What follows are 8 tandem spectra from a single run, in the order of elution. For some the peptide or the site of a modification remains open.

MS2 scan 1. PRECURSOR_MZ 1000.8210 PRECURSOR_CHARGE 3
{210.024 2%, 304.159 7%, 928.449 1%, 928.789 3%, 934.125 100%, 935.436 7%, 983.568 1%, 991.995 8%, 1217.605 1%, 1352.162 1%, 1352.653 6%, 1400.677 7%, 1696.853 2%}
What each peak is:
304.159	y2 +ER
1217.605	y10
1352.162	y25^2+
1400.677	y26^2+ +P
934.125	y26^3+
1352.653	y25^2+ 13C
Top hit: AQPPGQGDLVAEPAKHGEEQNRDLSAER selected as M+1
Probability: 55%
Also possible: none of these (45%)

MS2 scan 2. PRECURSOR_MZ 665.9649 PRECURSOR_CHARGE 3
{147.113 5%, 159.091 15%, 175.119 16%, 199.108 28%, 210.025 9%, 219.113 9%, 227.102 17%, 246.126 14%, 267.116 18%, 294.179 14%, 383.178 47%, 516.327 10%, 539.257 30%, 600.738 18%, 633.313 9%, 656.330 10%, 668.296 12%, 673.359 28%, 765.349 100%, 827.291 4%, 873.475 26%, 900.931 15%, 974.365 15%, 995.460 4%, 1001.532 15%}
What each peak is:
175.119	y1 +R
539.257	y5
668.296	y6 +E
765.349	y7 +P
383.178	y7^2+
199.108	internal EP-CO
227.102	internal EP
159.091	immonium W
Top hit: GGEWIEEGAATEPEGYSGR selected as M+1
Probability: 55%
Also possible: DGEWIAEGAATEPEGYSGR selected as M+1 (35%)
The fragments do not clearly separate these candidates.

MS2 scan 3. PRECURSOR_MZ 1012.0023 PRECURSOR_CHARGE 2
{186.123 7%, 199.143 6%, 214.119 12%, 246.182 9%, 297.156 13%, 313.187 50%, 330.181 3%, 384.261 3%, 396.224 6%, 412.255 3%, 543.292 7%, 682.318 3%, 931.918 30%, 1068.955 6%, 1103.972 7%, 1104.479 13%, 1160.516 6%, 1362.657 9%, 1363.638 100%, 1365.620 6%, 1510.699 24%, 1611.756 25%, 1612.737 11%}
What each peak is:
1363.638	y12
682.318	y12^2+
1510.699	y13 +F
1611.756	y14 +T
199.143	b2 +VV
313.187	b3 +N
412.255	b4 +V
186.123	y2-H2O
384.261	a4
214.119	internal VN
Top hit: VVNVTFPEDYQN[+0.9840]LDLAGK
Probability: 55%
Also possible: VVNVTFPEDYQ[+0.9840]NLDLAGK (30%); none of these (15%)
Too few site-determining ions to place the modification firmly.
From protein: Trigger factor (tig, Q88KJ1) | Residues: 212-229 | Species: Pseudomonas putida

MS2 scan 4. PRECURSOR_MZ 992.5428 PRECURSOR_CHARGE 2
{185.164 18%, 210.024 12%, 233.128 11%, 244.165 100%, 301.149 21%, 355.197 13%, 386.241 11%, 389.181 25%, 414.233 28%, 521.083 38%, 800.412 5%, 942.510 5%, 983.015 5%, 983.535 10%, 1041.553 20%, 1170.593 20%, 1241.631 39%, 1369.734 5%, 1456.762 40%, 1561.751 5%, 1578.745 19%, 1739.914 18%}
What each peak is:
244.165	y2 +PK
800.412	y7
1041.553	y10 +GAI
1170.593	y11 +E
1241.631	y12 +A
1369.734	y13 +K
1456.762	y14 +S
301.149	b3 +VSN
414.233	b4 +L
1739.914	b17
355.197	y3-H2O
386.241	a4
983.535	precursor-NH3^2+
Top hit: VSNLLSKAEGAIAEQVEPK selected as M+1
Probability: 99%
Also possible: nothing close
Calculated mass: 1982.0684 Da | From protein: Glycine--tRNA ligase beta subunit (glyS, Q88RR9) | Residues: 581-599 | Species: Pseudomonas putida

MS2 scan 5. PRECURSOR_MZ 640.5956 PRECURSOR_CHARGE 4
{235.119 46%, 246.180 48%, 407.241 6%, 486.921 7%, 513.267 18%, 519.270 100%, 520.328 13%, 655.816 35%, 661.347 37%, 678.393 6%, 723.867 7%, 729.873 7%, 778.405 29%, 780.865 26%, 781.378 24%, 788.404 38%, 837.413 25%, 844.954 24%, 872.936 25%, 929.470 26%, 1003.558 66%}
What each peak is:
246.180	y2 +VK
661.347	y11^2+
729.873	y12^2+ +H
486.921	y12^3+
778.405	y13^2+ +P
519.270	y13^3+
407.241	b4
520.328	b5 +L
678.393	b7 +TG
1003.558	b10 +PLD
235.119	internal PH
Top hit: VGLHLTGPLDPHTGWIRDFAEVK selected as M+1
Probability: 90%
Also possible: nothing close
Calculated mass: 2557.3441 Da | From protein: 6-carboxy-5,6,7,8-tetrahydropterin synthase (queD, Q88KE9) | Residues: 34-56 | Species: Pseudomonas putida

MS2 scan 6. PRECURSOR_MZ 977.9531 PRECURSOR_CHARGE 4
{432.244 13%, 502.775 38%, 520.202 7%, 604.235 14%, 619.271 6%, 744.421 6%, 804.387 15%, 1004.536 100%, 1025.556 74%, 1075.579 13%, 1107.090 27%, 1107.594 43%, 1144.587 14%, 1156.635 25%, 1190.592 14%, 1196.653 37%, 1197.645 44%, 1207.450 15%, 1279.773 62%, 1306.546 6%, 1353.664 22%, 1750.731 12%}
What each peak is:
432.244	y4
744.421	y7 +NVV
1004.536	y9 +PY
502.775	y9^2+
1075.579	y10 +A
1190.592	y11 +D
1353.664	y12 +Y
1207.450	b10
604.235	b10^2+
1750.731	b15
Top hit: YHGYDNEQEAVMDVVN[+0.9840]GKADAFVYDAPYNVVAVDK selected as M+2
Probability: 60%
Also possible: YHGYDNEQEAVMDVVNGKADAFVYDAPYNVVAVDK selected as M+3 (25%)
A deamidated peptide is hard to tell from a heavier isotope of the unmodified one.
From protein: Amino acid ABC transporter, periplasmic amino acid-binding protein (PP_5024, Q88D05) | Residues: 168-202 | Species: Pseudomonas putida

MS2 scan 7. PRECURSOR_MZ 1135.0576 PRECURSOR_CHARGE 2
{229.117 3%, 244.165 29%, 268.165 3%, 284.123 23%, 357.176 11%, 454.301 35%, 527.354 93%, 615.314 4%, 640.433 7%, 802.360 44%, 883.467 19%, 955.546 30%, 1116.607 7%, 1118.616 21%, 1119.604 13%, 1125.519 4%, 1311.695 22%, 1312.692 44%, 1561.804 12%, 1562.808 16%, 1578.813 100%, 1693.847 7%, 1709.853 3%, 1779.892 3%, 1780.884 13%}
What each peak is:
527.354	y5
640.433	y6 +L
955.546	y9 +GEE
1118.616	y10 +Y
1561.804	y14
1779.892	y16 +SM
357.176	b4
1125.519	precursor-NH3^2+
268.165	internal LPG
1562.808	y14 13C
1780.884	y16 13C
Top hit: AGIDMSMNDTLYGEELPGLLK selected as M+2
Probability: 85%
Also possible: none of these (15%)
Calculated mass: 2266.0861 Da | From protein: Periplasmic beta-glucosidase (bglX, Q88N13) | Residues: 308-328 | Species: Pseudomonas putida

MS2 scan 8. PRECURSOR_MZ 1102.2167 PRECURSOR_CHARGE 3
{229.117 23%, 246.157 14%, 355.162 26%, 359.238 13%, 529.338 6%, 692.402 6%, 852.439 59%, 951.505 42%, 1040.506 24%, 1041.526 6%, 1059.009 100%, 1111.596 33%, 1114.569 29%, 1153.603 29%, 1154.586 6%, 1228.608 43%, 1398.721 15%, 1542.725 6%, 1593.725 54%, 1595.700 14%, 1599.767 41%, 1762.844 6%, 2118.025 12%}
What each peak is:
246.157	y2 +AR
359.238	y3 +I
529.338	y5 +GL
692.402	y6 +Y
852.439	y7 +C[+57.0215]
951.505	y8 +V
1114.569	y9 +Y
1228.608	y10 +N
1398.721	y12 +GL
1599.767	y15 +GGS
1762.844	y16 +Y
1059.009	y19^2+ +PEQ
229.117	internal EV
355.162	internal PEQ
Top hit: EM[+15.9949]GEVGLLGATIPEQYGGSGLNYVC[+57.0215]YGLIAR selected as M+1
Probability: 90%
Also possible: nothing close
Calculated mass: 3302.5952 Da | From protein: glutaryl-CoA dehydrogenase (ETF) (gcdH, Q88RH2) | Residues: 58-88 | Species: Pseudomonas putida

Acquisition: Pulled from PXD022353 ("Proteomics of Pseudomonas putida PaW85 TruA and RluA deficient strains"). Biological source: Pseudomonas putida KT2440. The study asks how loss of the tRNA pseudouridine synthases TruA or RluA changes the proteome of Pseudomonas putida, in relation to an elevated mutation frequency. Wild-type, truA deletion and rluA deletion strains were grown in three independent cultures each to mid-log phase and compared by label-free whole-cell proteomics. Sample conditions: strain: PaW85 (KT2440 isogenic); material: whole cells; genotype: rluA deletion; medium: M9 glucose + casamino acids; time: mid-log phase. The protein sample was treated with trypsin for digestion. The instrument used was LTQ Orbitrap XL.